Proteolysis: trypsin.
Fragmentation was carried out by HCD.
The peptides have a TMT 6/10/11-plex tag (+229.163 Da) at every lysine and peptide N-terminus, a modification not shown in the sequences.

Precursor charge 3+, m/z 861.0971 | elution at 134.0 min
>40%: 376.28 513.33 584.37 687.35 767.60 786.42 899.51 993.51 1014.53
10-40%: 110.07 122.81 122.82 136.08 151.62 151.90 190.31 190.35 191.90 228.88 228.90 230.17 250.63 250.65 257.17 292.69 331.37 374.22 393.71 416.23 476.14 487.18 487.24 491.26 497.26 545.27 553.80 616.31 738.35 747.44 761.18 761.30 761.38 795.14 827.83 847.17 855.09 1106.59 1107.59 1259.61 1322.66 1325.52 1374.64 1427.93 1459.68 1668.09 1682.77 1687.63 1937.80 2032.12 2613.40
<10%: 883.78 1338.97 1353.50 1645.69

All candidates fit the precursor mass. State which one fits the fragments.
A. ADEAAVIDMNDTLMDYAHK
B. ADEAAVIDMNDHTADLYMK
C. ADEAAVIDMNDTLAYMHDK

Best fit: A
The number of matched b and y ions is 22 for A, 12 for B and 16 for C.

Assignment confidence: secure, 99%
Peak assignments:
m/z 110.07: imm H
m/z 136.08: imm Y
m/z 230.17: intact tag
m/z 257.17: y2++
m/z 292.69: y3++
m/z 374.22: y4++
m/z 376.28: y1
m/z 416.23: b2
m/z 476.14: int(DMND)
m/z 497.26: y6++
m/z 513.33: y2
m/z 545.27: b3
m/z 553.80: y7++
m/z 584.37: y3
m/z 616.31: b4
m/z 687.35: b5
m/z 747.44: y4
m/z 786.42: b6
m/z 855.09: parent-H2O+++
m/z 899.51: b7
m/z 993.51: y6
m/z 1014.53: b8
m/z 1106.59: y7
m/z 1107.59: y7 13C
m/z 1259.61: b10
m/z 1322.66: y9
m/z 1374.64: b11
m/z 1682.77: y12